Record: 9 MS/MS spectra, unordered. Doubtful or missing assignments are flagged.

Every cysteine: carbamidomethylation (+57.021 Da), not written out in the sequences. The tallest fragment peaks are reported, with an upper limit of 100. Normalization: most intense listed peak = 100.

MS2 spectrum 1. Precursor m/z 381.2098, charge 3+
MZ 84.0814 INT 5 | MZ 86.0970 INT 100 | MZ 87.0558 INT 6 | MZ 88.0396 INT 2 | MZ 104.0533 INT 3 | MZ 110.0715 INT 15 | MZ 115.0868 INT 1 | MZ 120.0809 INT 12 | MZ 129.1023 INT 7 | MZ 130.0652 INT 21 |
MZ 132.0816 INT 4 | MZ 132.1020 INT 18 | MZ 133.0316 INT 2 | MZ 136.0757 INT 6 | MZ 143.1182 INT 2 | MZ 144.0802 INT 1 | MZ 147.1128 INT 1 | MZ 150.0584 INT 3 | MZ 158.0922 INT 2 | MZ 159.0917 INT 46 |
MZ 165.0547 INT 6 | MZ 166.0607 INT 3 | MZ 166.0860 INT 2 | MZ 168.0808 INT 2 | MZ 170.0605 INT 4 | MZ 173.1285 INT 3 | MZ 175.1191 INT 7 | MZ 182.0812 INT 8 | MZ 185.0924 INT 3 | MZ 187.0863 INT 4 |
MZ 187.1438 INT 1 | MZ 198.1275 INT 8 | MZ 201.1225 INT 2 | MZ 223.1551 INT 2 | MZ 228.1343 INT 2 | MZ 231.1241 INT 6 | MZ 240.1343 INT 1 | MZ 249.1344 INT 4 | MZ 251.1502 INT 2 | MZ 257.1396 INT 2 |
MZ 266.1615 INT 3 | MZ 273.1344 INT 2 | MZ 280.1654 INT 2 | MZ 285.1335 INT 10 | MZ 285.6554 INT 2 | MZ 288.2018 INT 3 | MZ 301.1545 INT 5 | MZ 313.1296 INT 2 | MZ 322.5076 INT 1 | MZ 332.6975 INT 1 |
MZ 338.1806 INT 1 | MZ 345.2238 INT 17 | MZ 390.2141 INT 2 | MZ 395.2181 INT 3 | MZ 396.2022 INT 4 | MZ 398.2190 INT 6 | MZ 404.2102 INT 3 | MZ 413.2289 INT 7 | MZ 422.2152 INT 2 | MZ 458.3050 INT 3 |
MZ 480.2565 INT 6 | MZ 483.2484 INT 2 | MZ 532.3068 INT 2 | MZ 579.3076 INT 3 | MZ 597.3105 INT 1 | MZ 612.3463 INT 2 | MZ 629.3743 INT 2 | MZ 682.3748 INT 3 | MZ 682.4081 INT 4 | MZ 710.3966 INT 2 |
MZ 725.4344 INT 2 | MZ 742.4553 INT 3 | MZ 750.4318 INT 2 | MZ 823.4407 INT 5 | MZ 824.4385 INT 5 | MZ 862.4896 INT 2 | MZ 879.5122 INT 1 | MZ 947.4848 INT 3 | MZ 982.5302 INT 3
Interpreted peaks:
132.1020	y1
266.1615	b2
413.2289	b3
597.3105	b5
710.3966	b6
824.4385	b7
249.1344	b2-17
395.2181	b3-18
396.2022	b3-17
579.3076	b5-18
404.2102	b7-17^2
173.1285	internal SI-28
185.0924	internal PS
201.1225	internal SI
228.1343	internal IN
257.1396	internal HF-28
285.1335	internal HF
84.0814	immonium K-17
86.0970	immonium L/I
87.0558	immonium N
110.0715	immonium H
120.0809	immonium F
159.0917	immonium W
Possible sequences: {"KHFPSINWL": "fairly high"}

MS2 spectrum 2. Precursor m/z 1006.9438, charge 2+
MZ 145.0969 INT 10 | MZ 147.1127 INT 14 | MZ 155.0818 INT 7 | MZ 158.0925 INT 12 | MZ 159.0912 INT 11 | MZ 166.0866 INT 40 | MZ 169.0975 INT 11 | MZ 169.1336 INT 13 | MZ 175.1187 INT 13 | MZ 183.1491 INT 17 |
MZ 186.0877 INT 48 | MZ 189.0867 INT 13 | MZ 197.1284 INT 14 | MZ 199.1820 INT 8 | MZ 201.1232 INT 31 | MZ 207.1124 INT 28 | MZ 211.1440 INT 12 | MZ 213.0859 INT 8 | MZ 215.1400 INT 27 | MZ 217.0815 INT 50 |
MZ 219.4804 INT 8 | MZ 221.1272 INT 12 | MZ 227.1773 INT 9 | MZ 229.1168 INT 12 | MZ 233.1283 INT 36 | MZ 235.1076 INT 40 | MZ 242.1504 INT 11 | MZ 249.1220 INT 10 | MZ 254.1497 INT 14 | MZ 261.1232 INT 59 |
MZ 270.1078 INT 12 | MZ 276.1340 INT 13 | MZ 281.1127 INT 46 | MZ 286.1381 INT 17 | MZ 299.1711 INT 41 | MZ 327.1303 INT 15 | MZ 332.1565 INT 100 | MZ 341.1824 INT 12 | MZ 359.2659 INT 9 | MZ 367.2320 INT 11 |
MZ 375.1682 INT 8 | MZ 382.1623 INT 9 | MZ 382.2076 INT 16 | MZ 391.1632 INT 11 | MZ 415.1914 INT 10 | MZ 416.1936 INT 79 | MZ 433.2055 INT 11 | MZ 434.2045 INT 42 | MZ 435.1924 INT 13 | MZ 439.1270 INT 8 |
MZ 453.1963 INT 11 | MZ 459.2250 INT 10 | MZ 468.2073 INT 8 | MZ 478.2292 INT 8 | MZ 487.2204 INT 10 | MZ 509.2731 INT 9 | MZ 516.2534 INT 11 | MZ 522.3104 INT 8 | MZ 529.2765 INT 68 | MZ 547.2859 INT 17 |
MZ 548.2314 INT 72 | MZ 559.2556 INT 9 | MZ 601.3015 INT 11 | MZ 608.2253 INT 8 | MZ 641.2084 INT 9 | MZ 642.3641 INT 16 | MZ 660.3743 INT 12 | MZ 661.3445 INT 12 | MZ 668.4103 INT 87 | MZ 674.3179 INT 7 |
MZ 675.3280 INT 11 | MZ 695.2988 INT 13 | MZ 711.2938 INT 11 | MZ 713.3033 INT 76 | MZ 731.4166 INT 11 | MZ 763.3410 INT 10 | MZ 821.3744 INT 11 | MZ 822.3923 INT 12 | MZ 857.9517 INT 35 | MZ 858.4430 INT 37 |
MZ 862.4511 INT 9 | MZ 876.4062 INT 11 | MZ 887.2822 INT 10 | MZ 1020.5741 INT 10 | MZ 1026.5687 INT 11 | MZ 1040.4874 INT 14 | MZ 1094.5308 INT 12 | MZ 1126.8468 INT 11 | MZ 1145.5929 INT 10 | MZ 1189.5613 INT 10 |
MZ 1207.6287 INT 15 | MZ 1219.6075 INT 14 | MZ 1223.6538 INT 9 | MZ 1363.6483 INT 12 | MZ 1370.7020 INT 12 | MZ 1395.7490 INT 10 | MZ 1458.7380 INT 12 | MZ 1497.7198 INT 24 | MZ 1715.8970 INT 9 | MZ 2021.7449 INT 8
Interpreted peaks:
166.0866	y1
281.1127	y2
382.1623	y3
453.1963	y4
186.0877	b2
434.2045	b4
547.2859	b5
660.3743	b6
731.4166	b7
862.4511	b8
435.1924	y4-18
695.2988	y6-18
416.1936	b4-18
529.2765	b5-18
642.3641	b6-18
158.0925	a2
433.2055	internal PYAT
439.1270	internal CDY
Possible sequences: {"NAFTIIAMCDYPYATDF": "high"}

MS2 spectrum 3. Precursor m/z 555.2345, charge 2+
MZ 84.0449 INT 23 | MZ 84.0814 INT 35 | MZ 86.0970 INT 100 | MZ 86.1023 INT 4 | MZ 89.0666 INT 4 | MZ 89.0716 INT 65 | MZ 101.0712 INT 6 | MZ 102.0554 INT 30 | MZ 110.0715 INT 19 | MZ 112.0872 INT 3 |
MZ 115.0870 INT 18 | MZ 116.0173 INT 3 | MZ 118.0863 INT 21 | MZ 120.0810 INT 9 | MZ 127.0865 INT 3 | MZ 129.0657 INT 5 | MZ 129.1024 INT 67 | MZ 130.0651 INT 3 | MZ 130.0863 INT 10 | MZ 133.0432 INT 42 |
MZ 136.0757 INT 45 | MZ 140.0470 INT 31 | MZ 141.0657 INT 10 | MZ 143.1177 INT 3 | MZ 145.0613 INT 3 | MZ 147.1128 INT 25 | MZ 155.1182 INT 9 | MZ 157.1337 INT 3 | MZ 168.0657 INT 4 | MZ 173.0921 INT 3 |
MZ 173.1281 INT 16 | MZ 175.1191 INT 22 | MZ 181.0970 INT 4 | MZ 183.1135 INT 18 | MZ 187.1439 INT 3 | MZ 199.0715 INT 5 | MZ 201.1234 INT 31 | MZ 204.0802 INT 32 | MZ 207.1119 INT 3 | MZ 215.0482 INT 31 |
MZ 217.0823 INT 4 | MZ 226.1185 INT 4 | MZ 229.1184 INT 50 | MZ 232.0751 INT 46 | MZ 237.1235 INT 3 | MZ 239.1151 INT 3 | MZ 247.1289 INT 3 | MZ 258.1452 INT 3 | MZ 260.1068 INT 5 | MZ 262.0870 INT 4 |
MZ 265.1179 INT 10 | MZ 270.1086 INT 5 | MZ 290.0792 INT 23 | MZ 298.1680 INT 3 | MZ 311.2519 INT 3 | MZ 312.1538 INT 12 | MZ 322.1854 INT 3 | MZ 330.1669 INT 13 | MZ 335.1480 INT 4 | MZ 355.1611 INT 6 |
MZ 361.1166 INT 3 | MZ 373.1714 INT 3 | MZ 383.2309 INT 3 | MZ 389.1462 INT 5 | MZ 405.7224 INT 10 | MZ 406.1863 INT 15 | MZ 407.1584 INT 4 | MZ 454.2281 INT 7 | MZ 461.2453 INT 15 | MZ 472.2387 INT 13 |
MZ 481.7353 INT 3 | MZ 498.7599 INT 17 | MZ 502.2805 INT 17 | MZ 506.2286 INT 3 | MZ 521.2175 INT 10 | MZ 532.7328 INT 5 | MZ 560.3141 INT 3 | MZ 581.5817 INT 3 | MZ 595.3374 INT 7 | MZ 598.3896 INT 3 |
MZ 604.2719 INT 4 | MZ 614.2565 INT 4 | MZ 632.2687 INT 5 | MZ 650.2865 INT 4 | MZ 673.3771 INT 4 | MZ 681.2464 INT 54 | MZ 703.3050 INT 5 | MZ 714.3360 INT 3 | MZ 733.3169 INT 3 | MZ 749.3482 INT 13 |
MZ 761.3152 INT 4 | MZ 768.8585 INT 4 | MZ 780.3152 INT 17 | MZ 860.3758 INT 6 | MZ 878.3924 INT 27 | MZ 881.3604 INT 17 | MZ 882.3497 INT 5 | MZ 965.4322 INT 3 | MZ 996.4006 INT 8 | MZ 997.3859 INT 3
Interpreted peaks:
118.0863	y1
247.1289	y2
407.1584	y3
506.2286	y4
749.3482	y6
878.3924	y7
232.0751	b2
361.1166	b3
703.3050	b6
229.1184	y2-18
389.1462	y3-18
860.3758	y7-18
204.0802	a2
84.0449	immonium E-18
84.0814	immonium K-17
102.0554	immonium E
133.0432	immonium C(cam)
Possible sequences: {"ACEDKVCEV": "high"}

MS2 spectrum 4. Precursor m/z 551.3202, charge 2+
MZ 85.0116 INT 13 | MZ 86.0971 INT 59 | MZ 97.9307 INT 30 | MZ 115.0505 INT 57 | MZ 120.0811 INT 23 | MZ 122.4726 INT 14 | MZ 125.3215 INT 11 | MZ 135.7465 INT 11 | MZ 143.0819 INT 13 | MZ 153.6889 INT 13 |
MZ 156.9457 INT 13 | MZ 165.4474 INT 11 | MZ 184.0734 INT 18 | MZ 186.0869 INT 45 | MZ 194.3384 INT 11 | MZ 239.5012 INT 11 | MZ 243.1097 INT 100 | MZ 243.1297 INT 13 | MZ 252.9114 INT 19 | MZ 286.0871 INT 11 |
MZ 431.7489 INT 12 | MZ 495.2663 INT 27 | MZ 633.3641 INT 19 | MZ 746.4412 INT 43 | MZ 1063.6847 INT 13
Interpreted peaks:
633.3641	y5
746.4412	y6
115.0505	b1
186.0869	b2
243.1097	b3
86.0971	immonium L/I
Possible sequences: {"[+43.0058]-AAGIILEMIK": "fairly high"}

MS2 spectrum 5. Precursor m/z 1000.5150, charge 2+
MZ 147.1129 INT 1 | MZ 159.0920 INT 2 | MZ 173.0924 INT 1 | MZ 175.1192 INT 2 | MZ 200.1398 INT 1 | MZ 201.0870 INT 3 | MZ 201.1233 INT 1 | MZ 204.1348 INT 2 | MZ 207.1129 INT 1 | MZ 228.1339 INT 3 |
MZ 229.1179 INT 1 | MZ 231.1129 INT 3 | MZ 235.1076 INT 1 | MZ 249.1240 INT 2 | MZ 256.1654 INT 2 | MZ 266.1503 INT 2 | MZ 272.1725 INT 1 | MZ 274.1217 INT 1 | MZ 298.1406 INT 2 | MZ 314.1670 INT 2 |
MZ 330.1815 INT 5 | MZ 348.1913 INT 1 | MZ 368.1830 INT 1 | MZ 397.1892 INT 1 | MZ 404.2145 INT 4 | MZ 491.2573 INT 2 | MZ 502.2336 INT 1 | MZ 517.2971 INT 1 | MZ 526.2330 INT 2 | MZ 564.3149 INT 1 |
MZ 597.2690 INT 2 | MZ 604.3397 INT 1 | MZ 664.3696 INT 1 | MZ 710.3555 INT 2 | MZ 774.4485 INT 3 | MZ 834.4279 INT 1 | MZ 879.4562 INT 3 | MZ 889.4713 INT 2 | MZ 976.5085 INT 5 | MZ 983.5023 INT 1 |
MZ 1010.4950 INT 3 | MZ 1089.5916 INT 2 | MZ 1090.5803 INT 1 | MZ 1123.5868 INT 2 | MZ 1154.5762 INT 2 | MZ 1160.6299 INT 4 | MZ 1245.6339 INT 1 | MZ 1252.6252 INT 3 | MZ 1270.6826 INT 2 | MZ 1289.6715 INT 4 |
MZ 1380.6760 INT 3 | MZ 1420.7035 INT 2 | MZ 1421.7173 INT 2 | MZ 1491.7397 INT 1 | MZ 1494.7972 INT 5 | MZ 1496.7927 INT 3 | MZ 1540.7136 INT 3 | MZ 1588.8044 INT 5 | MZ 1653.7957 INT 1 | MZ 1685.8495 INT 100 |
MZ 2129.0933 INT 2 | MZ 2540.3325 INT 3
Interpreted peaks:
175.1192	y1
491.2573	y5
604.3397	y6
774.4485	y8
889.4713	y9
976.5085	y10
1089.5916	y11
1160.6299	y12
1289.6715	y13
1420.7035	y14
1491.7397	y15
1588.8044	y16
1685.8495	y17
201.0870	b2
314.1670	b3
710.3555	b7
834.4279	y17-18^2
173.0924	a2
201.1233	internal LS
266.1503	internal PPA
397.1892	internal PPAM
526.2330	internal PPAME
597.2690	internal PPAMEA
1421.7173	y14 iso1
Possible sequences: {"AEIPPAMEALSDAVISAGTR with an M+1 precursor": "high"}

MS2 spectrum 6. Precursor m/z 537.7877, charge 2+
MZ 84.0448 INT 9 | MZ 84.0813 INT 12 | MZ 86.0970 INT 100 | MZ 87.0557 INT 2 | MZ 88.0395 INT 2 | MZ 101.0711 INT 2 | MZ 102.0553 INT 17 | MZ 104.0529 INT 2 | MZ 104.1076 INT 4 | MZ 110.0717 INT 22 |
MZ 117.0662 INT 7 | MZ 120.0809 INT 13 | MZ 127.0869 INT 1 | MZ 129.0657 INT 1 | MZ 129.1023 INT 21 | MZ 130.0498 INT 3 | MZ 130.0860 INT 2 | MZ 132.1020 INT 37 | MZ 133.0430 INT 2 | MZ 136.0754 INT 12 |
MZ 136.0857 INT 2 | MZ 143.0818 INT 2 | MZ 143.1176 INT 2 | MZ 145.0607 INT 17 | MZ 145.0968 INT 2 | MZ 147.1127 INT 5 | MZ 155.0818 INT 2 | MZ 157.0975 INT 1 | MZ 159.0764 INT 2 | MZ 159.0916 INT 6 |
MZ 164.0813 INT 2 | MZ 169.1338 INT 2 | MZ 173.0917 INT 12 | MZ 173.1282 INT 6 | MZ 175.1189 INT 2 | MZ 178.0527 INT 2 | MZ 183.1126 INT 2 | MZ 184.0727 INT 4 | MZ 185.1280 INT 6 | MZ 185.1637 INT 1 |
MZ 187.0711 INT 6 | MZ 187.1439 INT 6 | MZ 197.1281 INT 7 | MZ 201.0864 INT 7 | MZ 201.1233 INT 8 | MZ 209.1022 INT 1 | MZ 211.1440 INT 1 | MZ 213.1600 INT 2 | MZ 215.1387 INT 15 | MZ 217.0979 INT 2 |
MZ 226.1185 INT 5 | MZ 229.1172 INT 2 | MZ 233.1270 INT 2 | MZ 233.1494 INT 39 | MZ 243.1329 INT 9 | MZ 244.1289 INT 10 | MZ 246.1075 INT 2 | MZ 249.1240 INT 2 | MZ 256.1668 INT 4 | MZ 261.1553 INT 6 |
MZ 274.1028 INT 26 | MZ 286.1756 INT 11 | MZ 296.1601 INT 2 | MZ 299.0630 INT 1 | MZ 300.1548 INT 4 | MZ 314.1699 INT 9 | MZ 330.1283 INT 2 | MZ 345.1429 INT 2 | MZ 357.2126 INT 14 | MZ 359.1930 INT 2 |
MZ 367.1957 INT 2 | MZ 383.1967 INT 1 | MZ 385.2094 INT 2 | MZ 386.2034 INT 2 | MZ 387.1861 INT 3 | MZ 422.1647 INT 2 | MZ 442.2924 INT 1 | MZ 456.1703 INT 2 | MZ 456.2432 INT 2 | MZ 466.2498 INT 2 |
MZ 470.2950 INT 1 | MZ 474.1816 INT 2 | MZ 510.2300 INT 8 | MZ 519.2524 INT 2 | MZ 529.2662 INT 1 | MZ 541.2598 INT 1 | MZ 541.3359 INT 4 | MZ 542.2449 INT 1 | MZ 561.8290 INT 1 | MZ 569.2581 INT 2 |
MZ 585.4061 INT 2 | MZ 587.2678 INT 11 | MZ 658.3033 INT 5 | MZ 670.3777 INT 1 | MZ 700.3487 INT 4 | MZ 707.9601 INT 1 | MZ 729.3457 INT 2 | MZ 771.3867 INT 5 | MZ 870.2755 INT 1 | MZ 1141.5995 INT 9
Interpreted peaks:
132.1020	y1
233.1494	y2
145.0607	b2
274.1028	b3
387.1861	b4
587.2678	b6
700.3487	b7
771.3867	b8
215.1387	y2-18
286.1756	y3-18
357.2126	y4-18
470.2950	y5-18
541.3359	y6-18
670.3777	y7-18
569.2581	b6-18
117.0662	a2
246.1075	a3
359.1930	a4
143.0818	internal AA
145.0968	internal AT-28
155.0818	internal AT-18
159.0764	internal GE-28
173.0917	internal AT
185.1280	internal AI
187.0711	internal GE
201.0864	internal EA
226.1185	internal AAT-18
243.1329	internal EI
244.1289	internal AAT
256.1668	internal AIA
296.1601	internal IEA-18
300.1548	internal GEI
314.1699	internal IEA
385.2094	internal EAIA
84.0448	immonium E-18
86.0970	immonium L/I
102.0553	immonium E
Possible sequences: {"SGEIEAIAATL": "high"}

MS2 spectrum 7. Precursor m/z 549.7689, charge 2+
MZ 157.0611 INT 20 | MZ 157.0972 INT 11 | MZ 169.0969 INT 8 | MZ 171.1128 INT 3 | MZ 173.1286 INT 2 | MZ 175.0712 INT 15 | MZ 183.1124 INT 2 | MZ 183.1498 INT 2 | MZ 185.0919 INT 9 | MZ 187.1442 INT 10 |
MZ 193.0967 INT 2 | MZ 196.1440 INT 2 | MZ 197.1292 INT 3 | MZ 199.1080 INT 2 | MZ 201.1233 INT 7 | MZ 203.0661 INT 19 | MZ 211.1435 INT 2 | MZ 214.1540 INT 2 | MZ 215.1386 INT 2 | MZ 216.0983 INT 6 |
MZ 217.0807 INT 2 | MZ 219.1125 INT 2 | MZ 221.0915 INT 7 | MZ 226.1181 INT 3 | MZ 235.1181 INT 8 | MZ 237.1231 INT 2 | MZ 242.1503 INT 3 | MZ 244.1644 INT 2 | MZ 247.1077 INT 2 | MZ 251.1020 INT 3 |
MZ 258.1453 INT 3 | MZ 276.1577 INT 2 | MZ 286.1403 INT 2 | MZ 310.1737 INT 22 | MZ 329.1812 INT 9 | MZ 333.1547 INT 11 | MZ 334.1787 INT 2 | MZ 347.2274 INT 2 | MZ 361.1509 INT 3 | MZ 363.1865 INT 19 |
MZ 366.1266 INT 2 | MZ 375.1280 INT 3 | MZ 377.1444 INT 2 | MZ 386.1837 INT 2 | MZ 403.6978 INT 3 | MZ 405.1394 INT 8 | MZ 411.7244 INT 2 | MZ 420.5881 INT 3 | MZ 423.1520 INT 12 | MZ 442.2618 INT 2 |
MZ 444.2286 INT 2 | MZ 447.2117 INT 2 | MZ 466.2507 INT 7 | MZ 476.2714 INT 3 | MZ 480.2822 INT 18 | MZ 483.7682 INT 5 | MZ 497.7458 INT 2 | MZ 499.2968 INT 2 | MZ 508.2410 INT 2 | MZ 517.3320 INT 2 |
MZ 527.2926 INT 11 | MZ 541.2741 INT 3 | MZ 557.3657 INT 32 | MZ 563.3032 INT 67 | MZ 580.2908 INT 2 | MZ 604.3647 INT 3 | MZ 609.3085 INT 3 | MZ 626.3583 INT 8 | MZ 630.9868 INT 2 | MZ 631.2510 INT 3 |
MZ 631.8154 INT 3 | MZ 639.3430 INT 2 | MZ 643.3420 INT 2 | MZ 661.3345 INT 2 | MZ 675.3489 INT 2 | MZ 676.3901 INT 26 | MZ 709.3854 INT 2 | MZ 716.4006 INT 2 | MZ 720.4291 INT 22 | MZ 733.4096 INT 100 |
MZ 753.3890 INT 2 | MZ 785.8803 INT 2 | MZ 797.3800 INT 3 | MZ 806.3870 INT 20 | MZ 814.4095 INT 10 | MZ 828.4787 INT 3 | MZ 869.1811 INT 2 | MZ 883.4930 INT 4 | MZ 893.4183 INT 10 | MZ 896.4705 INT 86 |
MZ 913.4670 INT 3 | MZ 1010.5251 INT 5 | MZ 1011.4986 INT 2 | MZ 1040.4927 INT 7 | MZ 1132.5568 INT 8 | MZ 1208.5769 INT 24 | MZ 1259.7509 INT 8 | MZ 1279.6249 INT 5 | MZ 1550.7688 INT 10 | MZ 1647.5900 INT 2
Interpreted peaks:
276.1577	y2
363.1865	y3
476.2714	y4
563.3032	y5
676.3901	y6
733.4096	y7
896.4705	y8
1011.4986	y9
203.0661	b2
366.1266	b3
423.1520	b4
258.1453	y2-18
497.7458	y9-17^2
405.1394	b4-18
175.0712	a2
171.1128	internal GI
173.1286	internal IS-28
183.1124	internal IS-18
193.0967	internal YG-28
201.1233	internal IS
217.0807	internal SE
221.0915	internal YG
334.1787	internal YGI
Possible sequences: {"SDYGISLSEK": "high"}

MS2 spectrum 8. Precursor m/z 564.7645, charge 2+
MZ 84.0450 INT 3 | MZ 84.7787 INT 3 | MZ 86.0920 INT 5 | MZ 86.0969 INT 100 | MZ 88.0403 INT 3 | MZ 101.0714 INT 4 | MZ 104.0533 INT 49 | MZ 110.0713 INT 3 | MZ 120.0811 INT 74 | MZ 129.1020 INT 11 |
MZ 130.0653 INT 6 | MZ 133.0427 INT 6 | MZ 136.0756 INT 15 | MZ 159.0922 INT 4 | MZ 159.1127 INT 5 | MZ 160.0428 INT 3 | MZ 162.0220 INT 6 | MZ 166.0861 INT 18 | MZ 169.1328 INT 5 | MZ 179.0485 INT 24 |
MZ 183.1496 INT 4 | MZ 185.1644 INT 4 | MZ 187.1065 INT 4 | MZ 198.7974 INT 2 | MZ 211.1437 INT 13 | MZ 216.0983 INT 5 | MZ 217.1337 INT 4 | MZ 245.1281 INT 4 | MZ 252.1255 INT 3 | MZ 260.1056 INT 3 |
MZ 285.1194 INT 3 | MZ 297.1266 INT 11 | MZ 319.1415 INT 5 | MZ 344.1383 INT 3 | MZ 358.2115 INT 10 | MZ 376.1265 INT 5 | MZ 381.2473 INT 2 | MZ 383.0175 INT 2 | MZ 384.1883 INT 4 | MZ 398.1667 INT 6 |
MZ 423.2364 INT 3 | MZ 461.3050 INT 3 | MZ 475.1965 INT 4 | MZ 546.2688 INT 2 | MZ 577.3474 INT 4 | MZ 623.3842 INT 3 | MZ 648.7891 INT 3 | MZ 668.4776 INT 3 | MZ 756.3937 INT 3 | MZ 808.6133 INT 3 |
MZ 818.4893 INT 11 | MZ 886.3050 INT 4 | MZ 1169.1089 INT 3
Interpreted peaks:
166.0861	y1
297.1266	y2
216.0983	b2
376.1265	b3
475.1965	b4
183.1496	internal PL-28
211.1437	internal PL
260.1056	internal CV
358.2115	internal PLF
84.0450	immonium Q-17
86.0969	immonium L/I
101.0714	immonium Q
104.0533	immonium M
120.0811	immonium F
133.0427	immonium C(cam)
Possible sequences: {"SQCVPLFMF": "low"}

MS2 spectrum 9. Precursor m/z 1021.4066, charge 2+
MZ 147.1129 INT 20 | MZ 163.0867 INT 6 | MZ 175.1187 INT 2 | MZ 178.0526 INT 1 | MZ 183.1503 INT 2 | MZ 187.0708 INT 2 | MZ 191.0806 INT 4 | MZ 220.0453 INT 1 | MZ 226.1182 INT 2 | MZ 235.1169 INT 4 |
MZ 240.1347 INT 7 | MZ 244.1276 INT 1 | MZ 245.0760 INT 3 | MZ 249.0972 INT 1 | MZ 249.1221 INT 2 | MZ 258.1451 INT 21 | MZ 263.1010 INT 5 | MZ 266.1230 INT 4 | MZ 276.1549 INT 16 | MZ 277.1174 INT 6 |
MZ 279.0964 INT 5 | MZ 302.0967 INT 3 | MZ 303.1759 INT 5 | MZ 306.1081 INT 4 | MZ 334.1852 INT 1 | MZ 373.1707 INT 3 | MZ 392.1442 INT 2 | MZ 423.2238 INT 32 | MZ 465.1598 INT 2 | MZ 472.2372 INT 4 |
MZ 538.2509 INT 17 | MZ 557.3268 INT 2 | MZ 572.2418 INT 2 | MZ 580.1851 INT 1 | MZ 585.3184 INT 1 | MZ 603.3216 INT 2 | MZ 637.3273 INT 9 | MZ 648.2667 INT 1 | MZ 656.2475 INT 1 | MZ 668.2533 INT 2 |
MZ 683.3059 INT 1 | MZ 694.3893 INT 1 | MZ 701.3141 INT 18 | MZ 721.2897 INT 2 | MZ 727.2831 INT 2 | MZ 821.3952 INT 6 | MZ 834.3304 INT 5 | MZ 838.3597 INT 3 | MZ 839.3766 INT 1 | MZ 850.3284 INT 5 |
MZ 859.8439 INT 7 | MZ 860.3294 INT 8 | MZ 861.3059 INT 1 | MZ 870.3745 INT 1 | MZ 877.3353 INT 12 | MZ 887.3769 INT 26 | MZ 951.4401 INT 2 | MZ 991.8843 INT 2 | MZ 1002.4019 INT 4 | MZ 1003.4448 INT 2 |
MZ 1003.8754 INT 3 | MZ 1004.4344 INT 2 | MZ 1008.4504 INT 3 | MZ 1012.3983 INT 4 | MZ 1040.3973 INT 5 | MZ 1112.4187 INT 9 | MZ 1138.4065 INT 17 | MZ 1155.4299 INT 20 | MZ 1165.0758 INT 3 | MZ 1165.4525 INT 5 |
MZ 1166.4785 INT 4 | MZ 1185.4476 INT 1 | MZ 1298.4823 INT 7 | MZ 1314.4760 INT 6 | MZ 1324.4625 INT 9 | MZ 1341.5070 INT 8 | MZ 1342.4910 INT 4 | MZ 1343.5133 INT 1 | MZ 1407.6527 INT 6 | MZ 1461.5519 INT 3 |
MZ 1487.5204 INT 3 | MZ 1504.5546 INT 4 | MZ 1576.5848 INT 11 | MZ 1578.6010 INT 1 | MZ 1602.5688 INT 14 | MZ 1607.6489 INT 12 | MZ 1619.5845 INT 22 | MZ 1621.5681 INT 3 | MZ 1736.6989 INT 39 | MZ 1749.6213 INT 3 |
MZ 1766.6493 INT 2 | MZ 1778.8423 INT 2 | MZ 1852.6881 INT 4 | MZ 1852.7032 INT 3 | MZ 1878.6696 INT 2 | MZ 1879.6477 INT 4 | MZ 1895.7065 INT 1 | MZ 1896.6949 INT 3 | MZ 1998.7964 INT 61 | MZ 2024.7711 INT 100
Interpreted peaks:
147.1129	y1
276.1549	y2
423.2238	y3
538.2509	y4
701.3141	y5
887.3769	y7
1002.4019	y8
1165.4525	y9
1607.6489	y13
1736.6989	y14
191.0806	b1
306.1081	b2
648.2667	b5
877.3353	b7
1040.3973	b8
1155.4299	b9
1341.5070	b11
1504.5546	b12
1619.5845	b13
1766.6493	b14
1895.7065	b15
258.1451	y2-18
683.3059	y5-18
859.8439	y14-18^2
1138.4065	b9-17
1324.4625	b11-17
1487.5204	b12-17
1602.5688	b13-17
1749.6213	b14-17
1878.6696	b15-17
163.0867	a1
1012.3983	precursor-18^2
187.0708	internal EG
245.0760	internal DE
249.1221	internal FE-28
263.1010	internal DF
277.1174	internal FE
279.0964	internal DY
302.0967	internal DEG
392.1442	internal DFE
465.1598	internal YDGE
Possible sequences: {"[+43.0058]-FDEGRNDYDGEYDFEK": "fairly high"}

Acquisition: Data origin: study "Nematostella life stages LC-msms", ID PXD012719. In terms of species, the sample is from Nematostella vectensis. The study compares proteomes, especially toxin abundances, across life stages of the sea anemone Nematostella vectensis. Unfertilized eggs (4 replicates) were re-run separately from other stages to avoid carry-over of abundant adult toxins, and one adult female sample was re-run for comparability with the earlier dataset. Cleaved with trypsin. Run on Q Exactive. Multiply charged fragments may be listed at their singly charged m/z, since the data were charge-deconvoluted.